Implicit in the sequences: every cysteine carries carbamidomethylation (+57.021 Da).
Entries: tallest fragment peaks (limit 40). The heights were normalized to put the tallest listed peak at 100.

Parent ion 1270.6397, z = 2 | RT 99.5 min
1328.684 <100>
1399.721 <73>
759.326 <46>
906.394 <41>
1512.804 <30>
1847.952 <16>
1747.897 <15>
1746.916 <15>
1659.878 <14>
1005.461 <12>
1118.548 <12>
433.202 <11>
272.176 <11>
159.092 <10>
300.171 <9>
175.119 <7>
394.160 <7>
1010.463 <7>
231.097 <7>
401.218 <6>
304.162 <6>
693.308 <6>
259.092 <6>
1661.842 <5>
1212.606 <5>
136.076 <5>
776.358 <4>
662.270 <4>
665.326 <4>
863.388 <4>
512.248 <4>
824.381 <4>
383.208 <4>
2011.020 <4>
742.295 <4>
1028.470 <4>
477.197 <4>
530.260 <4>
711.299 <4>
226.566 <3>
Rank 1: WLTEYTSFIAPILVFPGGDEER - toss-up; or WLTEYTSFLAPILVFPGGDEER - toss-up
The I/L forms fit the peaks equally well.
Ion assignments, assuming the first:
1328.684 <100> (y12)
1399.721 <73> (y13)
759.326 <46> (y7)
906.394 <41> (y8)
1512.804 <30> (y14)
1847.952 <16> (y17)
1747.897 <15> (none)
1746.916 <15> (y16)
1659.878 <14> (y15)
1005.461 <12> (y9)
1118.548 <12> (y10)
433.202 <11> (y3)
272.176 <11> (a2)
159.092 <10> (imm. W)
300.171 <9> (b2)
175.119 <7> (y1)
394.160 <7> (TEY internal)
1010.463 <7> (b8-H2O)
231.097 <7> (TE internal)
401.218 <6> (b3)
304.162 <6> (y2)
693.308 <6> (none)
259.092 <6> (EE internal)
1661.842 <5> (none)
1212.606 <5> (none)
136.076 <5> (imm. Y)
776.358 <4> (b6-H2O)
662.270 <4> (y6)
665.326 <4> (none)
863.388 <4> (b7-H2O)
512.248 <4> (b4-H2O)
824.381 <4> (none)
383.208 <4> (b3-H2O)
2011.020 <4> (y18)
742.295 <4> (y7-NH3)
1028.470 <4> (b8)
477.197 <4> (none)
530.260 <4> (b4)
711.299 <4> (none)
226.566 <3> (none)

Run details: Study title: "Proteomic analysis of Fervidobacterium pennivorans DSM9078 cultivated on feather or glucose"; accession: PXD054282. Species of origin: Fervidobacterium pennivorans DSM 9078. The sample: strain: DSM 9078; genome: CP003260. Proteins were proteolysed with trypsin. Note that the instrument was Orbitrap Exploris 480.